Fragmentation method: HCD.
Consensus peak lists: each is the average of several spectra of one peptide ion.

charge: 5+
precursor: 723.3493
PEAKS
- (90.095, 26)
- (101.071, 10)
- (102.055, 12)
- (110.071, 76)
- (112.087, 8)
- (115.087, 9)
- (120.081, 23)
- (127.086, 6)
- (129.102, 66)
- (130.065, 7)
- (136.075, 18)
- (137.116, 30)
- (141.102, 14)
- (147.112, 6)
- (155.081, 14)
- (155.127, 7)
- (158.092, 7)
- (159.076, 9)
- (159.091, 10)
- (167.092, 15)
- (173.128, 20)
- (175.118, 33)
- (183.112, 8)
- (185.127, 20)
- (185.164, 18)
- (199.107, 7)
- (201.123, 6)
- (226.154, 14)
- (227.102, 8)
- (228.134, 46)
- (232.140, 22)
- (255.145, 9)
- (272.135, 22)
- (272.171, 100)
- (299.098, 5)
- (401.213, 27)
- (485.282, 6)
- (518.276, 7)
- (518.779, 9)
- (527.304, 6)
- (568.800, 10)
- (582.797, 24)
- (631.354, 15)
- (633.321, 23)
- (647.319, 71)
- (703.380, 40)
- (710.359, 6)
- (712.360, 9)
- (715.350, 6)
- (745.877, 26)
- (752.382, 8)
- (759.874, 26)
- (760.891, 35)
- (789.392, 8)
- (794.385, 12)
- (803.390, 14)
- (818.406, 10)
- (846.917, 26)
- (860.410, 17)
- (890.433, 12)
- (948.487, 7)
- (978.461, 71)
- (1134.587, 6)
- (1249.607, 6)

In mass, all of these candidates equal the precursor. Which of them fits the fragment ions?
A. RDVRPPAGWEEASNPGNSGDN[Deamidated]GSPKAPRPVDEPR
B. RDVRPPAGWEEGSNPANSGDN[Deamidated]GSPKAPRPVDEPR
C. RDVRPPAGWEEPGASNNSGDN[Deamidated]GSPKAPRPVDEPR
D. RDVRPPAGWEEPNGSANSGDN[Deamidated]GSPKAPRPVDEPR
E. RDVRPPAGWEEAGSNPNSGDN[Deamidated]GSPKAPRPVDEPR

C; RDVRPPAGWEEPGASNNSGDN[Deamidated]GSPKAPRPVDEPR.

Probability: 99%
Marked peaks: {"immonium E": 102.055, "immonium R-NH3": 112.087, "internal-PG-CO": 127.086, "internal-PG": 155.081, "y(1)-NH3": 158.092, "internal-AS": 159.076, "immonium W": 159.091, "y(1)": 175.118, "internal-EP-CO": 199.107, "internal-PK": 226.154, "internal-EP": 227.102, "y(2)-NH3": 255.145, "b(2)": 272.135, "y(2)": 272.171, "y(3)": 401.213, "b(9)++": 518.276, "y(9)++": 518.779, "b(4)": 527.304, "b(10)++": 582.797, "y(11)++": 631.354, "b(11)++": 647.319, "y(13)++": 703.380, "y(6)": 712.360, "b(13)-H2O++": 715.350, "y(14)-NH3++": 752.382, "b(14)++": 759.874, "y(14)++": 760.891, "b(15)-H2O++": 794.385, "b(15)++": 803.390, "y(15)++": 818.406, "y(16)++": 846.917, "b(16)++": 860.410, "y(17)++": 890.433, "y(8)-NH3": 948.487}